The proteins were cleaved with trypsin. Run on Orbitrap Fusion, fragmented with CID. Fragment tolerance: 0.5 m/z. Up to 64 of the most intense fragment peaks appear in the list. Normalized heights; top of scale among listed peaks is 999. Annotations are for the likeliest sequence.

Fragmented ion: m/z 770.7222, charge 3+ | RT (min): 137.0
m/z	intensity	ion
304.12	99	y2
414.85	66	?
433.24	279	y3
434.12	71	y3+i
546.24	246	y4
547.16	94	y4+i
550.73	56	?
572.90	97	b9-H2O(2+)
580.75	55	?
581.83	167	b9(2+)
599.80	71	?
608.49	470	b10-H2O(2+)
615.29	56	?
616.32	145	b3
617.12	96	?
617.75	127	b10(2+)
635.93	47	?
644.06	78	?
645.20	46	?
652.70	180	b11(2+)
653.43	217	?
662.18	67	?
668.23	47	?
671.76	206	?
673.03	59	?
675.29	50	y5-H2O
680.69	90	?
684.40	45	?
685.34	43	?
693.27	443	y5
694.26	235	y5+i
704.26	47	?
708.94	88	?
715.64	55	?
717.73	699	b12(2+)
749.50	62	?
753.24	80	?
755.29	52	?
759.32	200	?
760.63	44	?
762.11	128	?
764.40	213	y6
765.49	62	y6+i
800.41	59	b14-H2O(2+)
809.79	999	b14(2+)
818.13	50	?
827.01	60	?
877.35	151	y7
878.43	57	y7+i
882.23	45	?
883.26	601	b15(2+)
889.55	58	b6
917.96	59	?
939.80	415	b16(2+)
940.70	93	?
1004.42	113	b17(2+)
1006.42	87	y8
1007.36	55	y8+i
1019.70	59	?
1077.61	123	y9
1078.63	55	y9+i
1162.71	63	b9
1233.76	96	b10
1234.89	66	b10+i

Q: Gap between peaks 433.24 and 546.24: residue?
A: Delta = 113.00; match: leucine or isoleucine (L/I) (residue mass 113.08).

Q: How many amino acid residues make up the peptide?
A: 19 amino acid residues.

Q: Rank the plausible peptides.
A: [+229.1629]-C[+57.0215]IITGDGDTAAELAFLEER
Confidence: 0.99